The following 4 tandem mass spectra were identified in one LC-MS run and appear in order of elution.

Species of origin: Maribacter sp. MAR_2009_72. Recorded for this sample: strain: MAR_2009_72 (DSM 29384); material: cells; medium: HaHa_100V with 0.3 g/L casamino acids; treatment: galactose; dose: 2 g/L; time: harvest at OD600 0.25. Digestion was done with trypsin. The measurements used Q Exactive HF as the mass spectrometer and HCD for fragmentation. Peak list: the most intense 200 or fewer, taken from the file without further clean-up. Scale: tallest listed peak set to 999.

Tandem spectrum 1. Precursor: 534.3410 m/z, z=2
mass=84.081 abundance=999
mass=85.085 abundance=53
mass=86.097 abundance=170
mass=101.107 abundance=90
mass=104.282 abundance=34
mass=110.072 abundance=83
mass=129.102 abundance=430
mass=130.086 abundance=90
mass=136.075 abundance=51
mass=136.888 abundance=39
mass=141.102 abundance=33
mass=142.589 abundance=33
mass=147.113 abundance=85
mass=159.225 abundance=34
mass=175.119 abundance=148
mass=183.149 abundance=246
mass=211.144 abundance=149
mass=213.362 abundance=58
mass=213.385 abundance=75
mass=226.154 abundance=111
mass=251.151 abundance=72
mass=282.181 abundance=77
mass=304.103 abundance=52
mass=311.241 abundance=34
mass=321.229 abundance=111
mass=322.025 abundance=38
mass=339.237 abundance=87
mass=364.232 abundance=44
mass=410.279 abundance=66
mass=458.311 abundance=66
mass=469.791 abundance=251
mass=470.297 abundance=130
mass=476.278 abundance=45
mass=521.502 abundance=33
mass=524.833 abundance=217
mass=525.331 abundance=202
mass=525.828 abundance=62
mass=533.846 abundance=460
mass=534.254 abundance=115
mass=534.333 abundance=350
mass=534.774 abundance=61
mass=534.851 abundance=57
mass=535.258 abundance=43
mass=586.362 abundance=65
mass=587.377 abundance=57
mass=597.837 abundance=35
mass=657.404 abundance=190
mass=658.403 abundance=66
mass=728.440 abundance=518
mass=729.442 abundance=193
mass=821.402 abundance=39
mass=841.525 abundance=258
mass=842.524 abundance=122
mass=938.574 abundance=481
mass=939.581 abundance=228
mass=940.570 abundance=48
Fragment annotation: y1 +R at 175.119, y4 +GIL at 458.311, y5 +Q at 586.362, y6 +A at 657.404, y7 +A at 728.440, y8 +I at 841.525, y9 +P at 938.574, y9++ at 469.791, b2 +KP at 226.154, b3 +I at 339.237, b4 +A at 410.279, b3-H2O at 321.229, a1 at 101.107, a3 at 311.241, precursor-H2O++ at 524.833, internal PI-CO at 183.149, internal PI at 211.144, internal PIA at 282.181, imm(K-NH3) at 84.081, imm(L/I) at 86.097, imm(K-NH3) 13C at 85.085, y9++ 13C at 470.297, precursor-H2O++ 13C at 525.331, precursor-H2O++ 13C2 at 525.828, y6 13C at 658.403, y7 13C at 729.442, y8 13C at 842.524, y9 13C at 939.581
Call: KPIAAQGILR isolated at M+1, probability 0.99
Theoretical neutral mass: 1065.6659 Da

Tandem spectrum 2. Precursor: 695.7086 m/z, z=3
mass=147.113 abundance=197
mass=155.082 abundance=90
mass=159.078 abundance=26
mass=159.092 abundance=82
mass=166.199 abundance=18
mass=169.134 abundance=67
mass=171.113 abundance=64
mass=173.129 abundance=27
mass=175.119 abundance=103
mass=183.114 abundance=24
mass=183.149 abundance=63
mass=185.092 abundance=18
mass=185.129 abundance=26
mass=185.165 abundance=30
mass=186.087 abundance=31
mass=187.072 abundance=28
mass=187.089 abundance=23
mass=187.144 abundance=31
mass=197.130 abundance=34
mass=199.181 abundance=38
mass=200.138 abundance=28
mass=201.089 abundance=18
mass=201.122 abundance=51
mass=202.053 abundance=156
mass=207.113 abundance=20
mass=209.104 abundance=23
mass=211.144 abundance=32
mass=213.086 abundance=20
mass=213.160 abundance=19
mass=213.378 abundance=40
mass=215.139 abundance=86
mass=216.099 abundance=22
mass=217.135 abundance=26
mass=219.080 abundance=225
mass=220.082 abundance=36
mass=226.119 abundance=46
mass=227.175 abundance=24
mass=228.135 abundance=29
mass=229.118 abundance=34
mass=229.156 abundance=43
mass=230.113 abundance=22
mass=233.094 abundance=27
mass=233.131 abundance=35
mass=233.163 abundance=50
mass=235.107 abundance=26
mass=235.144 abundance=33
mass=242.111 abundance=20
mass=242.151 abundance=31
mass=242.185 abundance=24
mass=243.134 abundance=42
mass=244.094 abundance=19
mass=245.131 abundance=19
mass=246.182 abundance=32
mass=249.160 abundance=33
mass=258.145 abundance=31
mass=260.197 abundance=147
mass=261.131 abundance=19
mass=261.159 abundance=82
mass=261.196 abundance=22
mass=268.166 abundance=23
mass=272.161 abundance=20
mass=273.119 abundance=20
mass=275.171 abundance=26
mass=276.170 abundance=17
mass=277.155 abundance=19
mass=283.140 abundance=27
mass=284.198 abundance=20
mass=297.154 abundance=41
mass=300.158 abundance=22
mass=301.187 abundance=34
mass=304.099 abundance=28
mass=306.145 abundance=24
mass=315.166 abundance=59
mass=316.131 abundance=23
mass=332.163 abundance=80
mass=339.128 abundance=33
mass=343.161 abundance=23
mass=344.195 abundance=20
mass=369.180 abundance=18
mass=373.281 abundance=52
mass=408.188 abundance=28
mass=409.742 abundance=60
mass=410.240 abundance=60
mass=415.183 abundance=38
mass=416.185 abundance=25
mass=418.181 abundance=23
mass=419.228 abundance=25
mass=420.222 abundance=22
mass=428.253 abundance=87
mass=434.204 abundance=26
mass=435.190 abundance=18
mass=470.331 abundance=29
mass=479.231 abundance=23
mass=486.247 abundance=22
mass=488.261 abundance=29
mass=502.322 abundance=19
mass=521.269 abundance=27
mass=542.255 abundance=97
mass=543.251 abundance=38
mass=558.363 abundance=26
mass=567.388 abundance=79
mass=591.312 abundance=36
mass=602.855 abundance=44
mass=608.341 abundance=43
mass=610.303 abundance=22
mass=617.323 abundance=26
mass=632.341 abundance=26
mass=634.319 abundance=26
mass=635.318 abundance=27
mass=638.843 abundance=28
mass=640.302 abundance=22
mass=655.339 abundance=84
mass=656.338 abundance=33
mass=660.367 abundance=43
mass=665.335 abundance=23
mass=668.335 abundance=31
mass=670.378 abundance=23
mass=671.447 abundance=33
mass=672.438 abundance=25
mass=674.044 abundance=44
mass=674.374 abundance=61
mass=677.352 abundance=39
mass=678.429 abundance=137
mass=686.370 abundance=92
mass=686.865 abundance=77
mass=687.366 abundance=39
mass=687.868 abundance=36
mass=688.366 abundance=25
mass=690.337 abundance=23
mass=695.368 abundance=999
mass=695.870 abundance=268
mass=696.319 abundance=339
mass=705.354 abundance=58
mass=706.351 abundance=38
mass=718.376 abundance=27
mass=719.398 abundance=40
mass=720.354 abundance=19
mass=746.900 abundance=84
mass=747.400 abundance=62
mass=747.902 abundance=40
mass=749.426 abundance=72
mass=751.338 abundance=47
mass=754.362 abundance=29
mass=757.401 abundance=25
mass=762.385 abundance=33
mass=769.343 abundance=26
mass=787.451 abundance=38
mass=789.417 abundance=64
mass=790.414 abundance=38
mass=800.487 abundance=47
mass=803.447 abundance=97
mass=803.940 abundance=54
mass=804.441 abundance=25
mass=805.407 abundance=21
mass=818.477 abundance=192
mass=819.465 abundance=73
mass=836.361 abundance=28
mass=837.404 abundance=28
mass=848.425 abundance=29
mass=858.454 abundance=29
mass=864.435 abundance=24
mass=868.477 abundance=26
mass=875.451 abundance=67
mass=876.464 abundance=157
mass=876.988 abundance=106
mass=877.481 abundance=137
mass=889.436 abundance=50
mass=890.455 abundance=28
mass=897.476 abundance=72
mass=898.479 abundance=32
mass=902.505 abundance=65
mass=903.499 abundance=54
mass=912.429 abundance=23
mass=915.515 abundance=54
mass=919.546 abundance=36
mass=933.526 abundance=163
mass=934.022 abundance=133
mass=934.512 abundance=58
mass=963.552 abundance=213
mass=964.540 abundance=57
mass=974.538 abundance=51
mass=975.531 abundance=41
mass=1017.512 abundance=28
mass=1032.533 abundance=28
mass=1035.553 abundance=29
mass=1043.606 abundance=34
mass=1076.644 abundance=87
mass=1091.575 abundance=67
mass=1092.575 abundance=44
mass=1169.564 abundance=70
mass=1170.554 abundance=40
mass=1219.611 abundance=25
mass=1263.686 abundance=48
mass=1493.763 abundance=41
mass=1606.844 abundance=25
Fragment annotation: y1 +K at 147.113, y2 +L at 260.197, y3 +I at 373.281, y3++ at 187.144, y4 +E at 502.322, y6 +AV at 672.438, y7 +D at 787.451, y8 +Q at 915.515, y9 +K at 1043.606, y11 +GY at 1263.686, y11++ at 632.341, y13++ +TQ at 746.900, y14++ +L at 803.447, y15++ +F at 876.988, y16++ +L at 933.526, b2 +AM(ox) at 219.080, b3 +L at 332.163, b4 +F at 479.231, y2-H2O at 242.185, y15-NH3++ at 868.477, b2-CH4SO at 155.082, b3-CH4SO at 268.166, precursor-CH4SO+++ at 674.044, internal AVE at 300.158, internal DAVE at 415.183, internal YKQ at 420.222, b2 13C at 220.082, precursor-CH4SO+++ 13C at 674.374, y13++ 13C at 747.400, y13++ 13C2 at 747.902, y16++ 13C at 934.022
Call: AM(ox)LFLTQGYKQDAVEILK isolated at M+1, probability 0.99
Theoretical neutral mass: 2083.1024 Da

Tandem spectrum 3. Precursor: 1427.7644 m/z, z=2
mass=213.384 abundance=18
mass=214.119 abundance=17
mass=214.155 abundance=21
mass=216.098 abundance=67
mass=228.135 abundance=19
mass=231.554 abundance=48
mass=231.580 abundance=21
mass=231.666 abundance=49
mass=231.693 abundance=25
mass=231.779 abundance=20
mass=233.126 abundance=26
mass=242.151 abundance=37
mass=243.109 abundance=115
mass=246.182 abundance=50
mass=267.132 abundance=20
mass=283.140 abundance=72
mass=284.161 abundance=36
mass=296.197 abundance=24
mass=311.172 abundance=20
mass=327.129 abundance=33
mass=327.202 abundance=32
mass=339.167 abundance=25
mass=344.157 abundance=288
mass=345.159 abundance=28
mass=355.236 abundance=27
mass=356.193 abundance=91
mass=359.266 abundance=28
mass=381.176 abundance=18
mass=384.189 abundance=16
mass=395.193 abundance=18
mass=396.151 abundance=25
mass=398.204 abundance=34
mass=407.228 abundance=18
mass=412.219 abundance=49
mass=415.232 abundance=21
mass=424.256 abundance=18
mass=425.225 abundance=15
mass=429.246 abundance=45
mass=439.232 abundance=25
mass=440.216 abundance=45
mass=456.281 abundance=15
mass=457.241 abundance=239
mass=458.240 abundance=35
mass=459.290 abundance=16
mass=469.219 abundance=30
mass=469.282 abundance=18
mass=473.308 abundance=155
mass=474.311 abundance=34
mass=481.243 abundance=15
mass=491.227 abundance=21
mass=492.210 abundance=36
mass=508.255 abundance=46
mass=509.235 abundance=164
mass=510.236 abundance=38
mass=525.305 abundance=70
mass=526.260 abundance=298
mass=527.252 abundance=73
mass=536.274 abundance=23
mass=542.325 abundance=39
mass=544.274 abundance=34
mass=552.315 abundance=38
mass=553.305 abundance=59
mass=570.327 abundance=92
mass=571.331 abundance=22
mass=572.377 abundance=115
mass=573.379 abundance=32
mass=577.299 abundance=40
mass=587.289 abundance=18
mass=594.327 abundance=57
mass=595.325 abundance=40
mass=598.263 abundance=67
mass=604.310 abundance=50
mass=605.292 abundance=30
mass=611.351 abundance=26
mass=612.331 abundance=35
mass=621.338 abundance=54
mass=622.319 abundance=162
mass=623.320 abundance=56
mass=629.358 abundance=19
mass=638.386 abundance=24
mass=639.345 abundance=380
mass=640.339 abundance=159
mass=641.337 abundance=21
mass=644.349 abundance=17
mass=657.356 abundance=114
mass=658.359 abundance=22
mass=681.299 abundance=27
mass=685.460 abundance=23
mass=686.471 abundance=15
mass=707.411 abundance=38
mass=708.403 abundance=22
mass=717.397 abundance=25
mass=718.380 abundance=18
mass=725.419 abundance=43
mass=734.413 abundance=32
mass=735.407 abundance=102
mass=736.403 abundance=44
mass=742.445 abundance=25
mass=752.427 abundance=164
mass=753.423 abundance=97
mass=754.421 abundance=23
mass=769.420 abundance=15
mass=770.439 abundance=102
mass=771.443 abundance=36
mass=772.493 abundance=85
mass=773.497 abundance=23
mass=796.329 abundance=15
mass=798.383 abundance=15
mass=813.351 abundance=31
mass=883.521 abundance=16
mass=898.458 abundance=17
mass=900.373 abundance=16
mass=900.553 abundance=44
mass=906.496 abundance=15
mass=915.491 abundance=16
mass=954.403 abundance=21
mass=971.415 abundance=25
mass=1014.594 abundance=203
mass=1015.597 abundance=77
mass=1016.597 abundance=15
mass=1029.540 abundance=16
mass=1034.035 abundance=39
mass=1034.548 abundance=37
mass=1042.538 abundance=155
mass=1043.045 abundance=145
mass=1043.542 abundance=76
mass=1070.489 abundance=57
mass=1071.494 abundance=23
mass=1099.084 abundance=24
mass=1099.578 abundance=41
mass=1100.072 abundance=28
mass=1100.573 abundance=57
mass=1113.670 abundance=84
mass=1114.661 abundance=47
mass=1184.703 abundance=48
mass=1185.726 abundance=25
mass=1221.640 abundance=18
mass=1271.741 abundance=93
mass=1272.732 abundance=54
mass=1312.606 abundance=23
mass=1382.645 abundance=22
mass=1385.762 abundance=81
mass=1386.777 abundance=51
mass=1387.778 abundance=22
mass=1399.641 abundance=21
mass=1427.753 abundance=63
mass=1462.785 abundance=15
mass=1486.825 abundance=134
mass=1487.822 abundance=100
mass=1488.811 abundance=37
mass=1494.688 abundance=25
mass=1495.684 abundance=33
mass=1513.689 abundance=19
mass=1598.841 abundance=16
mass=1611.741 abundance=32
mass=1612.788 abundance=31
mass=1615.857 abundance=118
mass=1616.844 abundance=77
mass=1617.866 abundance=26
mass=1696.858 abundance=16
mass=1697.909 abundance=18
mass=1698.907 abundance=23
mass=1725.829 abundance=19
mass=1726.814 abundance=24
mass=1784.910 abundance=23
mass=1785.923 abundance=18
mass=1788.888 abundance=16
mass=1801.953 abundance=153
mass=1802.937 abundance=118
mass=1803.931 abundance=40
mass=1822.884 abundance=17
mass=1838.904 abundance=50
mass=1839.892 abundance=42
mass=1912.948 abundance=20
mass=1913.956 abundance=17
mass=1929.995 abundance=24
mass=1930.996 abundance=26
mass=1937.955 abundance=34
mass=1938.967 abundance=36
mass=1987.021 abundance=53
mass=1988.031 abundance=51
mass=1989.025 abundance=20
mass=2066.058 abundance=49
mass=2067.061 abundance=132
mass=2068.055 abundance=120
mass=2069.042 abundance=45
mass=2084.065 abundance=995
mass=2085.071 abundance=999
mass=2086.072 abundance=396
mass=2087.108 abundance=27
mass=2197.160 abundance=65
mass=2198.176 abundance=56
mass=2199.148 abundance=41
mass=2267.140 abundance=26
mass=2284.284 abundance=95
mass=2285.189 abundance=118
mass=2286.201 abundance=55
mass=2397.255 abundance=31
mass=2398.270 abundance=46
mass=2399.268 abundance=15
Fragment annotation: y2 +VK at 246.182, y3 +I at 359.266, y4 +N at 473.308, y5 +V at 572.377, y6 +I at 685.460, y7 +S at 772.493, y8 +Q at 900.553, y9 +N at 1014.594, y10 +V at 1113.670, y11 +A at 1184.703, y12 +S at 1271.741, y13 +N at 1385.762, y14 +T at 1486.825, y15 +E at 1615.857, y16 +W at 1801.953, y17 +Q at 1929.995, y18 +G at 1987.021, y19 +P at 2084.065, y19++ at 1042.538, y20 +L at 2197.160, y20++ at 1099.084, y22 +LS at 2397.255, b2 +TN at 216.098, b3 +Q at 344.157, b4 +I at 457.241, b5 +L at 570.327, b6 +S at 657.356, b7 +L at 770.439, y4-NH3 at 456.281, y8-NH3 at 883.521, y14-NH3++ at 735.407, y15-NH3 at 1598.841, y16-NH3 at 1784.910, y17-NH3 at 1912.948, y19-H2O at 2066.058, y19-NH3 at 2067.061, y19-NH3++ at 1034.035, y21-NH3 at 2267.140, b3-NH3 at 327.129, b4-H2O at 439.232, b4-NH3 at 440.216, b5-H2O at 552.315, b5-NH3 at 553.305, b6-H2O at 639.345, b6-NH3 at 640.339, b7-H2O at 752.427, b9-H2O at 906.496, b11-NH3 at 1221.640, b17-NH3 at 1822.884, a4 at 429.246, a6 at 629.358, a7 at 742.445, internal VN at 214.119, internal QI-CO at 214.155, internal NI at 228.135, internal QI at 242.151, internal NQ at 243.109, internal PGQ at 283.140, internal IVN at 327.202, internal QIL at 355.236, internal NQI at 356.193, internal PGQW at 469.219, internal PGQWE at 598.263, b3 13C at 345.159, b4 13C at 458.240, y4 13C at 474.311, b5 13C at 571.331, y5 13C at 573.379, b6-NH3 13C at 641.337, b6 13C at 658.359, b7 13C at 771.443, y7 13C at 773.497, y9 13C at 1015.597, y9 13C2 at 1016.597, y19++ 13C at 1043.045, y19++ 13C2 at 1043.542, y20++ 13C at 1099.578, y20++ 13C2 at 1100.072, y20++ 13C3 at 1100.573, y13 13C at 1386.777, y13 13C2 at 1387.778, y14 13C at 1487.822, y16-NH3 13C at 1785.923, y17-NH3 13C at 1913.956, y17 13C at 1930.996, y18 13C at 1988.031, y18 13C2 at 1989.025, y19-NH3 13C at 2068.055, y19-NH3 13C2 at 2069.042, y19 13C at 2085.071, y19 13C2 at 2086.072, y20 13C at 2198.176, y22 13C at 2398.270, y22 13C2 at 2399.268
Call: TNQILSLPGQWETNSAVNQSIVNIVK isolated at M+1, probability 0.99
Theoretical neutral mass: 2852.5032 Da

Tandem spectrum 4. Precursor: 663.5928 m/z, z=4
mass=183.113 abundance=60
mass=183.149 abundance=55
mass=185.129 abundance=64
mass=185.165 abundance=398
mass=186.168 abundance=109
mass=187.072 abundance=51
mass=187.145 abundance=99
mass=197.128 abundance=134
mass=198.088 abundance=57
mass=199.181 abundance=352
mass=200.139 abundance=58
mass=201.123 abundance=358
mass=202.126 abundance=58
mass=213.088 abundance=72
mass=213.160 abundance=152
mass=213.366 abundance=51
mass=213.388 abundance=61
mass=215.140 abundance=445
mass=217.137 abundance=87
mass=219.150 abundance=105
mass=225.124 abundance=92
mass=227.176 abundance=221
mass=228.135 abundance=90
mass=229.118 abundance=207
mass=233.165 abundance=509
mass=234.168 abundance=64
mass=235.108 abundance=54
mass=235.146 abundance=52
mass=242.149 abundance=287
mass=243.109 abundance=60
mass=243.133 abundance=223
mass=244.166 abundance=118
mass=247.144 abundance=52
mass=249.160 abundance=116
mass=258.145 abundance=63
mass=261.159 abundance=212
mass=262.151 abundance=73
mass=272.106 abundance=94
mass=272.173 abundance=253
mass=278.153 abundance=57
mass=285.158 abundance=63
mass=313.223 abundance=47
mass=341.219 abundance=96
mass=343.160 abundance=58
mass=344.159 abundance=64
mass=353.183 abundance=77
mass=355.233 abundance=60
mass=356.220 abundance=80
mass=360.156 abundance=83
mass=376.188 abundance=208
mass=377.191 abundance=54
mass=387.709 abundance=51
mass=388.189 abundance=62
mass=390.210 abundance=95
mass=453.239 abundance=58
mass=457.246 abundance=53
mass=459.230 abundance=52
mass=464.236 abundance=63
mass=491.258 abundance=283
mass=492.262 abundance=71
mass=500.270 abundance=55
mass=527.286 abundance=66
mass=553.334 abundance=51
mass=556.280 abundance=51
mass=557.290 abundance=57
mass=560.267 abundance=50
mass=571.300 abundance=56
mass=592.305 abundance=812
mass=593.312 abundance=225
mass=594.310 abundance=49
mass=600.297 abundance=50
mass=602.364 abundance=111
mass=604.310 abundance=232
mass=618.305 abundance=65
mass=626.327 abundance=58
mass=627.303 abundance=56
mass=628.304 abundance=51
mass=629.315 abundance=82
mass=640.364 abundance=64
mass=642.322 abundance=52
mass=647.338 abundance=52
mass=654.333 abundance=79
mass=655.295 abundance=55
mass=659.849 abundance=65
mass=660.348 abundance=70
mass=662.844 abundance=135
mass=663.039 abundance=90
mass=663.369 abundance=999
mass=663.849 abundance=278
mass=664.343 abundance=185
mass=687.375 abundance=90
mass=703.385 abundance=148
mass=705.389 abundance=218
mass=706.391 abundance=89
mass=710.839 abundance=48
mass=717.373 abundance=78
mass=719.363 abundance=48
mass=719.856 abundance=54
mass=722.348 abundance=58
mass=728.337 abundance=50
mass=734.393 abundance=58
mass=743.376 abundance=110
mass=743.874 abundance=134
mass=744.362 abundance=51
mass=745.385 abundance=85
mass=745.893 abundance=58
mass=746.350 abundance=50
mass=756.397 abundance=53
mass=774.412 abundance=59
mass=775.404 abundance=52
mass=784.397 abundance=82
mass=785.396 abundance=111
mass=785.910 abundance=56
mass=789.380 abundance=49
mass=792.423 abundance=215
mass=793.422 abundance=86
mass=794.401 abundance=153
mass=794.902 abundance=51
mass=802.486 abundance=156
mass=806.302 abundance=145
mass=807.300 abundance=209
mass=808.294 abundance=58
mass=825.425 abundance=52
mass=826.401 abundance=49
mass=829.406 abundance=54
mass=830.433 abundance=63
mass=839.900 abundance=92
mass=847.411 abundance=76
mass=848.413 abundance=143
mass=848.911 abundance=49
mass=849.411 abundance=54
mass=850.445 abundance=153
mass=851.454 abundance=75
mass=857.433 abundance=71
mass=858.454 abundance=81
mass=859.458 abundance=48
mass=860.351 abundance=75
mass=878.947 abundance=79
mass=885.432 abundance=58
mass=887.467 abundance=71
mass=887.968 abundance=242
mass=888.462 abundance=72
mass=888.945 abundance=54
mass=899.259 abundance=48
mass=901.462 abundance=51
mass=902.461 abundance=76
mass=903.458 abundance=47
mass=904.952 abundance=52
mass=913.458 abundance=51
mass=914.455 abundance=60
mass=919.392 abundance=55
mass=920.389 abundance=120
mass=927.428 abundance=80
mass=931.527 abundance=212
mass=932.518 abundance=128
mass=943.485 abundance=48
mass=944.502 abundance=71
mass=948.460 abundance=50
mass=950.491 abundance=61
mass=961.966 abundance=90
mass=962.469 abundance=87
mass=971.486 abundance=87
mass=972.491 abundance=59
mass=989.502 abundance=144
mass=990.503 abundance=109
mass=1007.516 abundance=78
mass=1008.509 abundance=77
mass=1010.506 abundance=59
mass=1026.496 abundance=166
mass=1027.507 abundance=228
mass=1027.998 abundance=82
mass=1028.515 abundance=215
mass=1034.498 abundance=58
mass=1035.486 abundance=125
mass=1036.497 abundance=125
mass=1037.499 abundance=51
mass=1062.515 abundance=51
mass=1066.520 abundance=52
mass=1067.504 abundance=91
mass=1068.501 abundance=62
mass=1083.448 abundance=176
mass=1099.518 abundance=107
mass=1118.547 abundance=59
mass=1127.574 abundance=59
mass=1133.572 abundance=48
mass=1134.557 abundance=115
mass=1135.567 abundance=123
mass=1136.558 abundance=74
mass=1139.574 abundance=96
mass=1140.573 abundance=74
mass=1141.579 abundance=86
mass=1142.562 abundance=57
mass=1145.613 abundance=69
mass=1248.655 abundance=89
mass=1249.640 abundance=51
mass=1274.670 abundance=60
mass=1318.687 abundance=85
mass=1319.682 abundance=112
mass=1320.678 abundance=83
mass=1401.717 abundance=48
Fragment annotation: y3 +NTR at 390.210, y4 +T at 491.258, y5 +T at 592.305, y6 +L at 705.389, y7 +S at 792.423, y9 +GT at 950.491, y10 +G at 1007.516, y12 +LE at 1249.640, b2 +LF at 261.159, b3 +D at 376.188, b7 at 789.380, b8 +L at 902.461, b12 at 1401.717, y6-H2O at 687.375, y7-H2O at 774.412, y7-H2O++ at 387.709, y10-H2O at 989.502, y11-H2O at 1118.547, y11-NH3++ at 560.267, b5-H2O at 600.297, b8-NH3 at 885.432, a2 at 233.165, internal GNL at 285.158, internal NLI at 341.219, internal IKEE at 500.270, a2 13C at 234.168, b3 13C at 377.191, y4 13C at 492.262, y5 13C at 593.312, y5 13C2 at 594.310, y6 13C at 706.391, y7 13C at 793.422, b8 13C at 903.458, y10-H2O 13C at 990.503
Call: LFDLEGNLIKEELEGGTSLTTNTR isolated at M+1, probability 0.85; else LFDLEGN(deam)LIKEELEGGTSLTTNTR, probability 0.05
Theoretical neutral mass: 2649.3497 Da